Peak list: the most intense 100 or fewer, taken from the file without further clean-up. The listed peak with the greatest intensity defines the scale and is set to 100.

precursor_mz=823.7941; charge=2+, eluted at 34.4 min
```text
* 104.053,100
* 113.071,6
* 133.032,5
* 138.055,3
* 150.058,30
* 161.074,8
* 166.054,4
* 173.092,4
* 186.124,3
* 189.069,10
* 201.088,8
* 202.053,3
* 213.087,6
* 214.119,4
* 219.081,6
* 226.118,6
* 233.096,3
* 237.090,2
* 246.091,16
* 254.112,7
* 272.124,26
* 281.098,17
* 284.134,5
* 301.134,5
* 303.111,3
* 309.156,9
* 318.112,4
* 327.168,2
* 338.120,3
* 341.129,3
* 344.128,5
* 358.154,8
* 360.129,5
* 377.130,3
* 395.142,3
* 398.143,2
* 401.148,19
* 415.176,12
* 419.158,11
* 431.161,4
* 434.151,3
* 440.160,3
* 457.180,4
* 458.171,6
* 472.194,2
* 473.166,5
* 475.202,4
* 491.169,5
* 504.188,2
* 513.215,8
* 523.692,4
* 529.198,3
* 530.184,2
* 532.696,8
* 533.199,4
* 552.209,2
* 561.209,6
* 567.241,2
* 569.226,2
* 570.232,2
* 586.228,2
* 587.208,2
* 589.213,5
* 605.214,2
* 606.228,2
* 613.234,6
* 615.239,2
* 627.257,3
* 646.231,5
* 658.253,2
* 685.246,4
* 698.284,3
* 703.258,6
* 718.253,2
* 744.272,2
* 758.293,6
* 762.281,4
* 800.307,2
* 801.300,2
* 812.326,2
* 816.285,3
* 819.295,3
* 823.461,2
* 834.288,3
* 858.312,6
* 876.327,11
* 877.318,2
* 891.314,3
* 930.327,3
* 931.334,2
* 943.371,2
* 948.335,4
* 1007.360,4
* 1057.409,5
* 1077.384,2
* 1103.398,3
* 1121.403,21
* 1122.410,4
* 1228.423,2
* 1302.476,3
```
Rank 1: EAAM(ox)PDMGGMGGMGGMM (0.99)
Molecular formula: C62H103N17O23S6
Theoretical neutral mass: 1645.5737 Da
Precursor mass error: -0.0 ppm
Cleavages seen: 12 of 16
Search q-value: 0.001
Protein: Chaperonin GroEL (groL, A0ABD4KMS5)
Protein positions: 528-544
Species: Vibrio anguillarum
Measured neutral mass: 1645.574 Da
Fragment matches: 150.058 y1; 281.098 y2; 338.120 y3; 395.142 y4; 1228.423 y13; 201.088 b2; 272.124 b3; 419.158 b4; 762.281 b7; 819.295 b8; 876.327 b9; 1007.360 b10; 1121.403 b12; 377.130 y4-H2O; 254.112 b3-H2O; 401.148 b4-H2O; 567.241 b6-CH4SO; 613.234 b6-H2O; 698.284 b7-CH4SO; 744.272 b7-H2O; 812.326 b9-CH4SO; 858.312 b9-H2O; 1057.409 b12-CH4SO; 1103.398 b12-H2O; 173.092 a2; 161.074 internal MG-CO; 189.069 internal MG; 213.087 internal PD; 219.081 internal AM(ox); 246.091 internal MGG; 303.111 internal GGMG; 344.128 internal PDM; 431.161 internal AM(ox)PD; 458.171 internal PDMGG; 589.213 internal PDMGGM; 104.053 Imm-M; 1122.410 b12 isotope

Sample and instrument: The study covers Vibrio anguillarum and Elsinorevirus NO16. Experimental condition: material: SDS-PAGE gel band (60 kDa) of purified phage preparation; extract: in-gel trypsin digestion. Protease: trypsin. Mass spectrometer: Orbitrap Exploris 240. Fragmentation method: HCD.